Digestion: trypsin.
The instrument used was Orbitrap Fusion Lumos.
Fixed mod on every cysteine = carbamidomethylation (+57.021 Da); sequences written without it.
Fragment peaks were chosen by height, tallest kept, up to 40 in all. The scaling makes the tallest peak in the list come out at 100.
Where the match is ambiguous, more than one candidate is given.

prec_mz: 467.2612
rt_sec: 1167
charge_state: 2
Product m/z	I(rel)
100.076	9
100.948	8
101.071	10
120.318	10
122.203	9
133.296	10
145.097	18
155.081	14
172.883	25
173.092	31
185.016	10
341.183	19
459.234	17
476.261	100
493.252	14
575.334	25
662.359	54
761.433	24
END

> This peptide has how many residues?
9 residues.

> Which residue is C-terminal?
That is arginine (R).

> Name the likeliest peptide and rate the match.
ATVSVPFGR (secure)

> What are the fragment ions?
145.097: a2
155.081: b2-H2O
173.092: b2
341.183: b4-H2O
459.234: y4-NH3
476.261: y4
575.334: y5
662.359: y6
761.433: y7

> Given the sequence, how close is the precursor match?
Calculated m/z: 467.2613; error: -0.1 ppm.

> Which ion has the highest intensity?
The ion y4 accounts for m/z 476.261: the last 4 residues (PFGR), charge 1+.